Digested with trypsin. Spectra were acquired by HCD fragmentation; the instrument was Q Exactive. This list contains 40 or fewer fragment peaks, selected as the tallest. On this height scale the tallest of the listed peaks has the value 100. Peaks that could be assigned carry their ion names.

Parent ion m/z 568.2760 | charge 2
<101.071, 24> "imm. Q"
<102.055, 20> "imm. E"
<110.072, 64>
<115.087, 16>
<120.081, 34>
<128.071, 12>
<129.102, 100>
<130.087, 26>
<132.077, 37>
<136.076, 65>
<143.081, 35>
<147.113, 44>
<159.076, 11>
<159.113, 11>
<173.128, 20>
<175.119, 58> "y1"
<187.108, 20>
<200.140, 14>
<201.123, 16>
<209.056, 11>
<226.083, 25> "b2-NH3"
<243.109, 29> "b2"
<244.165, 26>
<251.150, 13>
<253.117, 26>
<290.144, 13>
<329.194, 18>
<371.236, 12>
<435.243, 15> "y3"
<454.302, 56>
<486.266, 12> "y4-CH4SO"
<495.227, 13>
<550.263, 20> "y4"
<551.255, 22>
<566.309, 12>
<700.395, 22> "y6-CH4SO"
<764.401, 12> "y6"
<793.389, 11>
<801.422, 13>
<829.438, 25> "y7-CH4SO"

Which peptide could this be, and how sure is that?
NQETLDIM[+15.9949]R
How sure: very high

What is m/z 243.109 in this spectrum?
The ion b2 gives the peak at m/z 243.109; it corresponds to the first 2 residues (NQ), charge 1+.

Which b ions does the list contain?
b2.

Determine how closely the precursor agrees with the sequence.
We calculate m/z 568.2742, so the error is +3.1 ppm.

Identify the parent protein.
RE23651p (CG10265, Q8MZ12), residues 317 to 325 (not unique: other genes encoding it, 1).